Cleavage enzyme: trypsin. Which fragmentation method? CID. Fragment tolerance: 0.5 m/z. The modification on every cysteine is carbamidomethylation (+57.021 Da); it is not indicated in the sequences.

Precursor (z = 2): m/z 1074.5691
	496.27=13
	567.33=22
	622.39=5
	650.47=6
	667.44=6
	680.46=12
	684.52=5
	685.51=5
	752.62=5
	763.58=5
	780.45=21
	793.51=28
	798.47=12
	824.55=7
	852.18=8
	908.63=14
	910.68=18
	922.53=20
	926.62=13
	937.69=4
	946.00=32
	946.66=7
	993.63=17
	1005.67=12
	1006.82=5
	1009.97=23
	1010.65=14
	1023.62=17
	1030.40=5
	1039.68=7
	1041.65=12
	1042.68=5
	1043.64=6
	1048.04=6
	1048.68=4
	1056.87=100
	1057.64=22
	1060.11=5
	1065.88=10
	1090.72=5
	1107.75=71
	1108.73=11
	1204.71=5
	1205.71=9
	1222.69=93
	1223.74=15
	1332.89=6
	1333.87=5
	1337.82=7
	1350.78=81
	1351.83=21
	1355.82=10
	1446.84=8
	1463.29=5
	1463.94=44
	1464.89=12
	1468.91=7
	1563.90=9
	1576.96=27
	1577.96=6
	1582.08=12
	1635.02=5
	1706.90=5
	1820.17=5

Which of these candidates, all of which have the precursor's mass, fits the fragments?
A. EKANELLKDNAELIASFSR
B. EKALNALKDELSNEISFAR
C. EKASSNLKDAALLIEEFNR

EKANELLKDNAELIASFSR, choice A. Looking at matched b and y ions, we get 22 for A, 5 for B and 4 for C.

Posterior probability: 99%
Annotation: 496.27 is y(4), 567.33 is y(5), 680.46 is y(6), 793.51 is y(7), 922.53 is y(8), 993.63 is y(9), 1107.75 is y(10), 1222.69 is y(11), 1350.78 is y(12), 1463.94 is y(13), 1576.96 is y(14), 1820.17 is y(16), 910.68 is y(16)++, 946.00 is y(17)++, 1009.97 is y(18)++, 685.51 is b(6), 798.47 is b(7), 926.62 is b(8), 1041.65 is b(9), 1355.82 is b(12), 1468.91 is b(13), 1090.72 is y(10)-NH3, 1204.71 is y(11)-H2O, 1205.71 is y(11)-NH3, 1332.89 is y(12)-H2O, 1446.84 is y(13)-NH3, 667.44 is b(6)-H2O, 780.45 is b(7)-H2O, 908.63 is b(8)-H2O, 1023.62 is b(9)-H2O, 1337.82 is b(12)-H2O, 1563.90 is b(14)-H2O, 1635.02 is b(15)-H2O, 1065.88 is prec-H2O++, 1042.68 is b(9) isotope, 1108.73 is y(10) isotope, 1223.74 is y(11) isotope, 1333.87 is y(12)-H2O isotope, 1351.83 is y(12) isotope, 1464.89 is y(13) isotope, 1577.96 is y(14) isotope